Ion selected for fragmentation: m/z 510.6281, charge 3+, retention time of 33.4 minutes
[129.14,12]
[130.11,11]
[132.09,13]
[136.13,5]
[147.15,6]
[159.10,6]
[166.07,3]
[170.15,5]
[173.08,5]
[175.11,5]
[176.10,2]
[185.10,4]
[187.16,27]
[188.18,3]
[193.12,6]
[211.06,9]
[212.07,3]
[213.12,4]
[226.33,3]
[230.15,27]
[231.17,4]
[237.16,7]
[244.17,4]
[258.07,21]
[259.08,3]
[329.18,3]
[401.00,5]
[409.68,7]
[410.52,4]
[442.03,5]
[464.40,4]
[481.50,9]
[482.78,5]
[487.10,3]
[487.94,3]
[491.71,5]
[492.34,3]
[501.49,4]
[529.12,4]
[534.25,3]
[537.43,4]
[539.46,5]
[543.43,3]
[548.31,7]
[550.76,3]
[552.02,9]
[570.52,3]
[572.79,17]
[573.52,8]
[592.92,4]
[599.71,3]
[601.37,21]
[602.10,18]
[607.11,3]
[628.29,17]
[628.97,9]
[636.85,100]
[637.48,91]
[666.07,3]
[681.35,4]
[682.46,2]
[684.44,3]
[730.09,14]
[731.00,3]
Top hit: KEAVC[Carbamidomethyl]KIQAILEK
Probability correct: 60%
Observed mass: 1528.862 Da
Identified fragments:
636.85 y11++
230.15 a2+
258.07 b2+
601.37 y10++
129.14 y1-H2O+
552.02 y9++
573.52 y5+
147.15 y1+
329.18 b3+

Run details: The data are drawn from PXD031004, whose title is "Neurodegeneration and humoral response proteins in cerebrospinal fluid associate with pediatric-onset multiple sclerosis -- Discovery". The sample derives from Homo sapiens. Experimental condition: material: cerebrospinal fluid; time: first demyelinating attack. Digestion was done with trypsin. The instrument in this experiment was Orbitrap Fusion. Fragment m/z values are accurate only to about 0.5.